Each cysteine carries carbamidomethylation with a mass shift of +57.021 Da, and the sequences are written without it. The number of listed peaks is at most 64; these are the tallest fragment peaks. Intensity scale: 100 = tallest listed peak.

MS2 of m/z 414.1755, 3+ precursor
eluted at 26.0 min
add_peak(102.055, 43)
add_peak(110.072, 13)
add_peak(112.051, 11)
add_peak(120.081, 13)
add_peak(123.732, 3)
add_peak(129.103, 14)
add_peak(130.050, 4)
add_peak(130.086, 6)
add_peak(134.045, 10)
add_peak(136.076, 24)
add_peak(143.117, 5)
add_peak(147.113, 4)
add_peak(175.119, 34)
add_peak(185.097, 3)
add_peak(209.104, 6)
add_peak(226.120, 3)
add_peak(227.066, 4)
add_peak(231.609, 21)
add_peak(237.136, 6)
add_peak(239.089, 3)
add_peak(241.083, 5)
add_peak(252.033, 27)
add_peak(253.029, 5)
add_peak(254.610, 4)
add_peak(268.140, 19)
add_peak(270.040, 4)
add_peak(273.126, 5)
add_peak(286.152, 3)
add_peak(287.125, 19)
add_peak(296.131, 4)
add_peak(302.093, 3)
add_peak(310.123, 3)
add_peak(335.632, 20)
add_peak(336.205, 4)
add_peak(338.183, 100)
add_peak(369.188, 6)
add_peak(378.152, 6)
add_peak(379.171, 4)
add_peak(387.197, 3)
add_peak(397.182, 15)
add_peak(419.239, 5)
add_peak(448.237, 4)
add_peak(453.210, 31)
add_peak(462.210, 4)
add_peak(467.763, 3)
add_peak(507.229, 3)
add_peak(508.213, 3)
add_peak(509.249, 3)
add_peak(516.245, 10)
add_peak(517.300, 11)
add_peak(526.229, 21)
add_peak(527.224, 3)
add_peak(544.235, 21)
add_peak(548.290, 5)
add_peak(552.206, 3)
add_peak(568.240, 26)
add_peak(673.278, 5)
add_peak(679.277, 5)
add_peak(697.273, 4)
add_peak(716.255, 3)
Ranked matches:
1) EREEEDDYR (prob. 99%)
Modified residues: none
Formula: C49H73N15O23
Calculated mass: 1239.5004 Da
Error: +3.5 ppm
Bond coverage: 6 of 8
Species: Homo sapiens
Residues whose order the peaks leave open: E1-R2
Annotated peaks:
175.119 → y1+
338.183 → y2+
453.210 → y3+
568.240 → y4+
697.273 → y5+
286.152 → b2+
544.235 → b4+
673.278 → b5+
679.277 → y5-H2O+
268.140 → b2-H2O+
397.182 → b3-H2O+
526.229 → b4-H2O+
102.055 → a1+
387.197 → a3+
516.245 → a4+
136.076 → Imm-Y

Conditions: Sample organism: Homo sapiens. Proteins were cut into peptides with trypsin. Precursor fragmentation: HCD.